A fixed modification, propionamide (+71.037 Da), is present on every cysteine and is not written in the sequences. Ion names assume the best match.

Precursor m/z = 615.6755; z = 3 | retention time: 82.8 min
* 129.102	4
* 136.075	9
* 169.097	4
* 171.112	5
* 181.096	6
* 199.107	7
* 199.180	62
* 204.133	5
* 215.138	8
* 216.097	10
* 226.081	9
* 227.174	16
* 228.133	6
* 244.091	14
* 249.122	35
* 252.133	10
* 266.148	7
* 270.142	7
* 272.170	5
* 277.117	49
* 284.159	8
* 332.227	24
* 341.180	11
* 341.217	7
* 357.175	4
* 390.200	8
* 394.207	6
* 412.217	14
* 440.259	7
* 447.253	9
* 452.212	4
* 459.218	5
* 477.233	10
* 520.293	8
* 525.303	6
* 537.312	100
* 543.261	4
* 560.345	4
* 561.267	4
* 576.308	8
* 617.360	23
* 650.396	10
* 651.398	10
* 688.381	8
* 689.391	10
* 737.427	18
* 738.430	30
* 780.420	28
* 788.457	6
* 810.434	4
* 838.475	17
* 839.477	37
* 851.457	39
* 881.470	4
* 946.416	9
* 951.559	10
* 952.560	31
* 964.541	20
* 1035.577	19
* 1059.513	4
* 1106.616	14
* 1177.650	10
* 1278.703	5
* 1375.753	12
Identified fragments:
* 204.133 = y2 +GK
* 332.227 = y3 +K
* 447.253 = y4 +D
* 617.360 = y6 +GL
* 780.420 = y7 +Y
* 851.457 = y8 +A
* 964.541 = y9 +L
* 1035.577 = y10 +A
* 1106.616 = y11 +A
* 1177.650 = y12 +A
* 1278.703 = y13 +T
* 1375.753 = y14 +P
* 688.381 = y14++
* 227.174 = b2 +II
* 341.217 = b3 +N
* 810.434 = b8
* 881.470 = b9 +A
* 129.102 = y1-H2O
* 199.180 = a2
* 252.133 = int PTA-H2O
* 270.142 = int PTA
* 341.180 = int PTAA
* 357.175 = int INE
* 412.217 = int PTAAA
* 525.303 = int PTAAAL
* 136.075 = imm. Y
Rank 1: IINEPTAAALAYGLDKGK - secure
Elemental formula: C83H137N21O26; Precursor error: +0.2 ppm; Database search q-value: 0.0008
Looks chimeric with: FELTSIPPAPR, charge 2, m/z 614.34; its peaks: y2 272.170, b2 277.117, b3 390.200, y4 440.259, y5 537.312, y6 650.396, y7 737.427, y8 838.475, y9 951.559

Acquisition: The peptides result from digestion with trypsin. Acquired on Q Exactive.